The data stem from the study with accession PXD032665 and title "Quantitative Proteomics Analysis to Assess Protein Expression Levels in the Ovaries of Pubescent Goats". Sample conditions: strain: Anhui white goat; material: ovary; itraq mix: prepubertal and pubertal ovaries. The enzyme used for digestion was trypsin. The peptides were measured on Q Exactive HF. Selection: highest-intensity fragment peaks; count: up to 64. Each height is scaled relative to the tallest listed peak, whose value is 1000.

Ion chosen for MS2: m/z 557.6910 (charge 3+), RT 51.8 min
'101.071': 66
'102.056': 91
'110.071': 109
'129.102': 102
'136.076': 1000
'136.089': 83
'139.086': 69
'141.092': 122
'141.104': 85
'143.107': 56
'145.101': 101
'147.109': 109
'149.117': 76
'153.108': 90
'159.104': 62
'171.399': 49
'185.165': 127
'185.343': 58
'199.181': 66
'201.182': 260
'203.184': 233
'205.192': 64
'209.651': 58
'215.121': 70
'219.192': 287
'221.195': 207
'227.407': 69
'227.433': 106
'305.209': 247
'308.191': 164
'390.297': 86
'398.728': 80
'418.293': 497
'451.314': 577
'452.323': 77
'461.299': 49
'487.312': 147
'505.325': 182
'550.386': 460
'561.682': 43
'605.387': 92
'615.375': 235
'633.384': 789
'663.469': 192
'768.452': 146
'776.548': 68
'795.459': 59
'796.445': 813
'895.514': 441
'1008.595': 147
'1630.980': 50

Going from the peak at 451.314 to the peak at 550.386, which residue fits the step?
A gap of 99.072 fits valine (V), residue mass 99.068.

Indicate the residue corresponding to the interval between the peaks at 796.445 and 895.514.
The gap equals 99.069 and corresponds to valine (V), which has a residue mass of 99.068.

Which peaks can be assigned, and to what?
101.071: imm(Q), 136.076: imm(Y), 305.209: intact tag, 390.297: a1, 418.293: b1, 451.314: y1, 487.312: b2-18, 505.325: b2, 550.386: y2, 605.387: a3, 615.375: b3-18, 633.384: b3, 663.469: y3, 768.452: a4, 776.548: y4, 796.445: b4, 895.514: b5, 1008.595: b6

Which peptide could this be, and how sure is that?
[iTRAQ8plex]-ISQYVLIVK[iTRAQ8plex] (0.99)

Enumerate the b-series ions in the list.
b1, b2, b3, b4, b5 and b6.

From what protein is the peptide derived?
Protocadherin Fat 4 (FAT4, A0A452ESS9), residues 2738 to 2746 (not unique: other genes encoding it, 1).

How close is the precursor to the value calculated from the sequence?
-4.8 ppm, based on a calculated m/z of 557.6937.

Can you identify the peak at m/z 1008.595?
The peak at m/z 1008.595 is assigned to b6, which represents the first 6 residues (ISQYVL), charge 1+.